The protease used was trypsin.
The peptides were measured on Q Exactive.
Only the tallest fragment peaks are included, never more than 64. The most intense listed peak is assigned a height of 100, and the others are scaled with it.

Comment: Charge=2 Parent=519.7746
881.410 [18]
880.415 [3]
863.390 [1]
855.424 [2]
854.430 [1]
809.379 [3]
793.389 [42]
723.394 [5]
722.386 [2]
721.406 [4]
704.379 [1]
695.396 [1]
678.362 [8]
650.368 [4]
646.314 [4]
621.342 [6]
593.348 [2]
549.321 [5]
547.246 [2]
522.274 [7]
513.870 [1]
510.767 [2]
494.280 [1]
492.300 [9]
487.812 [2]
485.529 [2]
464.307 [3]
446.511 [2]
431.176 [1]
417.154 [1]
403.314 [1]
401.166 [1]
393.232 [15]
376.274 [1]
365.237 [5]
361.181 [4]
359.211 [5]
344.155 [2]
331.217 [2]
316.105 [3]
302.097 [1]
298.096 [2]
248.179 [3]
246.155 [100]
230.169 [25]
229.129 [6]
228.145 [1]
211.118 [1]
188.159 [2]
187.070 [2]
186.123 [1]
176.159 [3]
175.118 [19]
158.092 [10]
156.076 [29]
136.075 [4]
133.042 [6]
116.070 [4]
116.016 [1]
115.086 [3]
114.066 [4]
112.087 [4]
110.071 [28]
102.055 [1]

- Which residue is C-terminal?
  R (arginine).

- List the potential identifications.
  (tmt)-YVGEDAR
Conf.: 99%

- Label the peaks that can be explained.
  [(102.055, "imm. E"), (112.087, "imm. R-NH3"), (136.075, "imm. Y"), (158.092, "y1-NH3"), (175.118, "y1"), (187.070, "GE internal"), (228.145, "y2-H2O"), (229.129, "y2-NH3"), (230.169, "tag ion"), (246.155, "y2"), (302.097, "GED internal"), (344.155, "y3-NH3"), (361.181, "y3"), (365.237, "a1"), (393.232, "b1"), (401.166, "VGED internal"), (464.307, "a2"), (492.300, "b2"), (510.767, "precursor-H2O++"), (547.246, "y5"), (549.321, "b3"), (646.314, "y6"), (650.368, "a4"), (678.362, "b4"), (793.389, "b5")]

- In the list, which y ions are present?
  y1, y2, y3, y5 and y6.